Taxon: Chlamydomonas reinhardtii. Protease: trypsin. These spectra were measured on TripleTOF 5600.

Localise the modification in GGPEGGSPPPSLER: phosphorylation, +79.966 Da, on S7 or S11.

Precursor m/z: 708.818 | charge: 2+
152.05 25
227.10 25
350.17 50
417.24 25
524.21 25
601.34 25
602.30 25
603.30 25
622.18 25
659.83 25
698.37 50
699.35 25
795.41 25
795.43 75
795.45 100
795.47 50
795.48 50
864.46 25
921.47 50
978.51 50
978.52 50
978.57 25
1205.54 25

The observation of y5 at 601.34, y6 at 698.37 and y7 at 795.43 is consistent with S7 and inconsistent with S11. The peptide is GGPEGGS(+79.97)PPPSLER; the site is S7.

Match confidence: firm, 99%
Fragment annotation: 227.10 (internal PE), 417.24 (y3), 524.21 (b7-H3PO4), 601.34 (y5), 622.18 (b7), 659.83 (parent-H3PO4²⁺), 698.37 (y6), 795.43 (y7), 864.46 (y8-H3PO4), 921.47 (y9-H3PO4), 978.51 (y10-H3PO4), 1205.54 (y11)